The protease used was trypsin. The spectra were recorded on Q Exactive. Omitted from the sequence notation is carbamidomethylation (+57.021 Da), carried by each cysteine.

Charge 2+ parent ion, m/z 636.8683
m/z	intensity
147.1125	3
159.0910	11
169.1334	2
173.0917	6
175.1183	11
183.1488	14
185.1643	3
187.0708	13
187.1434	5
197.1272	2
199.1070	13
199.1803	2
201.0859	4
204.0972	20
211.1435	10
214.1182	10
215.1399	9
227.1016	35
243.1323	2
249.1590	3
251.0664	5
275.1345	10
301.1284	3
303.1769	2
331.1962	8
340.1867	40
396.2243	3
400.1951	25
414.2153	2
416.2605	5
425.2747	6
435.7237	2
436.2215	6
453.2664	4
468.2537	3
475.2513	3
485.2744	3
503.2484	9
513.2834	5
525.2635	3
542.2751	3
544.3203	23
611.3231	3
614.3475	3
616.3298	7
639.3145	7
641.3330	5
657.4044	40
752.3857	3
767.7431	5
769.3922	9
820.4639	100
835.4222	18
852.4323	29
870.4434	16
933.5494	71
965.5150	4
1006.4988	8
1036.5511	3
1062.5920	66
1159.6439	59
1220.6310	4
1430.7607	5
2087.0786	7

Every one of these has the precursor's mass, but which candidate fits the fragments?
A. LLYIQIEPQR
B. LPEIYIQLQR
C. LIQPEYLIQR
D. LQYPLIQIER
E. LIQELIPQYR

Answer: B (LPEIYIQLQR). Match counts for b and y ions: 3 for A, 13 for B, 4 for C, 2 for D and 2 for E.

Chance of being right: 0.99
Peaks accounted for:
ion	m/z
y6	820.4639
y7	933.5494
y8	1062.5920
y9	1159.6439
b3	340.1867
y5	657.4044
int. PE	227.1016
y4	544.3203
a2	183.1488
int. PE-CO	199.1070
y1	175.1183
b2	211.1435
int. EI-CO	215.1399
int. PEIY	503.2484
b5	616.3298
a4	425.2747
y3	416.2605
b4	453.2664
y2	303.1769
int. EI	243.1323